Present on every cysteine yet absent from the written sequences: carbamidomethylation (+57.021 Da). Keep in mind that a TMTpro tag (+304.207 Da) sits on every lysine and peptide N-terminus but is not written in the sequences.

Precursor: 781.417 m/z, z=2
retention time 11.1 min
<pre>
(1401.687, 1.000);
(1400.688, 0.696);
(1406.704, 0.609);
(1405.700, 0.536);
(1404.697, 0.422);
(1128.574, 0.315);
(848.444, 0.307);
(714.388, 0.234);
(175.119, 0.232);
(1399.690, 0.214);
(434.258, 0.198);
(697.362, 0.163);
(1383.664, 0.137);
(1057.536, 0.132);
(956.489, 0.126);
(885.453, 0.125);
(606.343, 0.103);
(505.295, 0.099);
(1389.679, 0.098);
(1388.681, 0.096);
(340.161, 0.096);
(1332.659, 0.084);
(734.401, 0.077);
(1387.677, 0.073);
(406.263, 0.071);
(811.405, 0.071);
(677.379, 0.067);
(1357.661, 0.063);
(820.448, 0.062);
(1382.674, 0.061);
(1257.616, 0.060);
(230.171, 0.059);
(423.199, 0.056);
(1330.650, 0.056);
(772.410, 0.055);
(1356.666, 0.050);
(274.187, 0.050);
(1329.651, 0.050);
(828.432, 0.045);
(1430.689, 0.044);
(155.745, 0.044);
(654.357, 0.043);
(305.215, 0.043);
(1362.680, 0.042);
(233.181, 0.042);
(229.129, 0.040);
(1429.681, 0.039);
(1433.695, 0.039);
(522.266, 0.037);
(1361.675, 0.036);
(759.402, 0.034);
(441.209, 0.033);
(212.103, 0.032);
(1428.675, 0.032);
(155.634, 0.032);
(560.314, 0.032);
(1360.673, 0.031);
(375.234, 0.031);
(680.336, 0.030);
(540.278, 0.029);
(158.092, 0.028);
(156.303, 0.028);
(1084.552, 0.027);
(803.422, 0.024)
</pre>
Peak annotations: 158.092 is y1-NH3, 175.119 is y1, 212.103 is internal-PGG, 274.187 is y2, 305.215 is tag ion, 340.161 is internal-AGNP, 375.234 is y3, 406.263 is a1, 434.258 is b1, 441.209 is internal-PGGQT, 505.295 is b2, 540.278 is internal-PGGQTV, 560.314 is y5, 606.343 is b3, 677.379 is b4, 697.362 is y7-NH3, 714.388 is y7, 734.401 is b5, 772.410 is parent-H2O(2+), 811.405 is y8-NH3, 820.448 is a6, 828.432 is y8, 848.444 is b6, 885.453 is y9, 956.489 is y10, 1057.536 is y11, 1128.574 is y12
Peptide call: EATAGNPGGQTVR
ID confidence: 99%
Elemental formula: C58[13C]7H109N19[15N]2O23
Theoretical neutral mass: 1560.8181 Da
Intensity explained: 36%
Bond coverage: 10 of 12
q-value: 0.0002
From protein: Multifunctional protein CAD (CAD, P27708)
Precursor neutral mass: 1560.819 Da
Stretches of unproven order: P7-G8, G9-Q10

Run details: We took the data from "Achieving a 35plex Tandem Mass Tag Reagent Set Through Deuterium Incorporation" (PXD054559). The sample originates from Homo sapiens. Proteins were proteolysed with trypsin. How were the ions fragmented? By HCD.